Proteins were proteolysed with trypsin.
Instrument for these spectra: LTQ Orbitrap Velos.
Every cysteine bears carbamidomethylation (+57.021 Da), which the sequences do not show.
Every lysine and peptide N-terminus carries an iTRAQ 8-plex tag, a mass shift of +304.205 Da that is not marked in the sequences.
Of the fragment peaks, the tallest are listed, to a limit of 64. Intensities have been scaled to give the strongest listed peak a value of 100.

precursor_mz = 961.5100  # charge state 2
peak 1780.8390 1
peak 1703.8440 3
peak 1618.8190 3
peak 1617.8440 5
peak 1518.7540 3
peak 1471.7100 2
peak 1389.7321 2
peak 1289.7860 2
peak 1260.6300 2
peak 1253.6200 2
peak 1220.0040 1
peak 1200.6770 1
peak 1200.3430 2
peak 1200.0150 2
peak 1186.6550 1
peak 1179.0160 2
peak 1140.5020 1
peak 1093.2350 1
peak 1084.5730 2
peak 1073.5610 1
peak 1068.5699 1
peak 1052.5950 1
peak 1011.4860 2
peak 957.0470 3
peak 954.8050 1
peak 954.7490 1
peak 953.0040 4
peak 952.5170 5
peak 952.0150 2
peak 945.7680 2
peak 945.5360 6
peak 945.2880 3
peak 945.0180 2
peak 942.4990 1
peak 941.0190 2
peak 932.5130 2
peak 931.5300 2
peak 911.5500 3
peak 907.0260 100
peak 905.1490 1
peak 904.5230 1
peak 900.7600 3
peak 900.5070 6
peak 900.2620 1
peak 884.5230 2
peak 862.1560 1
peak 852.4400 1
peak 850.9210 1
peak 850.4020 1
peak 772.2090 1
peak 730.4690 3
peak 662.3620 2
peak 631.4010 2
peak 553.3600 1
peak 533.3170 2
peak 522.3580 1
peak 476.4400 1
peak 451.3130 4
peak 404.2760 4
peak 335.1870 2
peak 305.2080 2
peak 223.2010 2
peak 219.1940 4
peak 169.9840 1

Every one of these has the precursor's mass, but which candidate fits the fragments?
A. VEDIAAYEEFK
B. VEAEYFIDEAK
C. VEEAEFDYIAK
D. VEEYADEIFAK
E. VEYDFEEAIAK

The answer is VEEYADEIFAK, option D. The matched b and y ions number 6 for A, 7 for B, 8 for C, 11 for D and 7 for E.

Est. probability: 90%
Peak assignments: 305.2080 is intact tag | 404.2760 is b1+ | 451.3130 is y1+ | 522.3580 is y2+ | 533.3170 is b2+ | 662.3620 is b3+ | 911.5500 is y5+ | 952.5170 is p-H2O++ | 953.0040 is p-NH3++ | 1011.4860 is b6+ | 1253.6200 is b8+ | 1389.7321 is y9+ | 1471.7100 is b10+ | 1518.7540 is y10+